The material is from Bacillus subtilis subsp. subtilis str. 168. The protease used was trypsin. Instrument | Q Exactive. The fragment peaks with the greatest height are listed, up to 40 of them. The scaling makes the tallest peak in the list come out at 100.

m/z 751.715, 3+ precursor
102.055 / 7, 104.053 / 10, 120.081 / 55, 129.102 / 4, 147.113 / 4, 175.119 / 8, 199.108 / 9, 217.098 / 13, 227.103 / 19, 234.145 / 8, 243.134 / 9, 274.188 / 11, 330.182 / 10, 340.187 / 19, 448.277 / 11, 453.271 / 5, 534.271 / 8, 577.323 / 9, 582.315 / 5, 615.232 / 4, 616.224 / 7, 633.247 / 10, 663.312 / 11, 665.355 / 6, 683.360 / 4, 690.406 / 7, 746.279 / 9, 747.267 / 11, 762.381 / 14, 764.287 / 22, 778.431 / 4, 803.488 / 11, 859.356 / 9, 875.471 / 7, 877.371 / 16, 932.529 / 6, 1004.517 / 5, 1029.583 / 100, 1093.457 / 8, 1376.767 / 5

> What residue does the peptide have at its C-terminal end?
Lysine, written K.

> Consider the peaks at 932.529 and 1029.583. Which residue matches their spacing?
The two peaks differ by 97.054; this matches proline (P), residue mass 97.053.

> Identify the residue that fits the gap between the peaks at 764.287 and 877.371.
They sit 113.084 apart, and that matches leucine or isoleucine (L/I) (residue mass 113.084).

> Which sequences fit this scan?
QSGSASDMIFSIPELIETLSK
Assignment confidence: near certain

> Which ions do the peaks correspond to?
1029.583 -> y9 | 120.081 -> imm. F | 764.287 -> b8 | 340.187 -> IPE internal | 227.103 -> PE internal | 877.371 -> b9 | 803.488 -> y7 | 747.267 -> b8-NH3 | 448.277 -> y4 | 104.053 -> imm. M | 633.247 -> b7 | 243.134 -> EL internal | 577.323 -> y5 | 859.356 -> b9-H2O | 199.108 -> PE-CO internal | 746.279 -> b8-H2O | 1093.457 -> b11-H2O | 234.145 -> y2 | 102.055 -> imm. E | 616.224 -> b7-NH3 | 690.406 -> y6 | 932.529 -> y8 | 582.315 -> PELIE internal | 1376.767 -> y12 | 453.271 -> IPEL internal | 615.232 -> b7-H2O | 129.102 -> y1-H2O | 683.360 -> PELIET internal | 147.113 -> y1

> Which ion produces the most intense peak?
Identity of m/z 1029.583: y9 - the last 9 residues (PELIETLSK), charge 1+.

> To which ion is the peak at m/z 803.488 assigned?
m/z 803.488 corresponds to y7, i.e. the last 7 residues (LIETLSK), charge 1+.

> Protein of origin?
Oxaloacetate tautomerase YisK (yisK, O06724), residues 232 to 252.